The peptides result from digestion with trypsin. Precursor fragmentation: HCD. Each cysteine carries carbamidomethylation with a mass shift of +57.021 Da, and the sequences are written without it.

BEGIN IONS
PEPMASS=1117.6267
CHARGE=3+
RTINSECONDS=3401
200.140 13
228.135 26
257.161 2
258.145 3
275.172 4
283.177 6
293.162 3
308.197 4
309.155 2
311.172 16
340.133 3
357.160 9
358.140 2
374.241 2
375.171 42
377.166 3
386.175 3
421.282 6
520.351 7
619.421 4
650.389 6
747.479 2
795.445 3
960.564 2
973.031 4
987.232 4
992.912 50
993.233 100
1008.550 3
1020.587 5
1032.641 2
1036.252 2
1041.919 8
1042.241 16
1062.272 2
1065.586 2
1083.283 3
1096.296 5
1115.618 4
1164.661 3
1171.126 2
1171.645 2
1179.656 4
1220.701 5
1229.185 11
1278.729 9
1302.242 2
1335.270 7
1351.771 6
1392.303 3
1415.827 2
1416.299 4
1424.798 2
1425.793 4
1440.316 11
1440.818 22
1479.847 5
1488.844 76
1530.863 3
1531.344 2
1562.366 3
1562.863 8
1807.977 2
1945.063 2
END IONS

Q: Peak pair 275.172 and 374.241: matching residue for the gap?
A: The spacing of 99.069 matches valine (V), whose residue mass is 99.068.

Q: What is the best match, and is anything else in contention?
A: NLM[Oxidation]PPLLVVQTLAHNSTATLSVIRDYLVQK
Est. probability: 98%
Close rivals: none found

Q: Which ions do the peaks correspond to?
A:
200.140  a2
228.135  b2
257.161  y2-H2O
258.145  y2-NH3
275.172  y2
308.197  internal PPL
311.172  b3-CH4SO
357.160  b3-H2O
358.140  b3-NH3
374.241  y3
375.171  b3
421.282  internal PPLL
520.351  internal PPLLV
619.421  internal PPLLVV
650.389  y5
795.445  b7
973.031  y17²⁺
1008.550  y18²⁺
1041.919  y28³⁺
1096.296  prec-CH4SO³⁺
1115.618  y20²⁺
1171.126  y21-NH3²⁺
1179.656  y21²⁺
1220.701  y10
1229.185  y22²⁺
1278.729  y23²⁺
1335.270  y24²⁺
1440.316  y26²⁺
1440.818  y26²⁺+i
1479.847  y27-H2O²⁺
1488.844  y27²⁺
1562.366  y28²⁺
1562.863  y28²⁺+i
1807.977  y16
1945.063  y17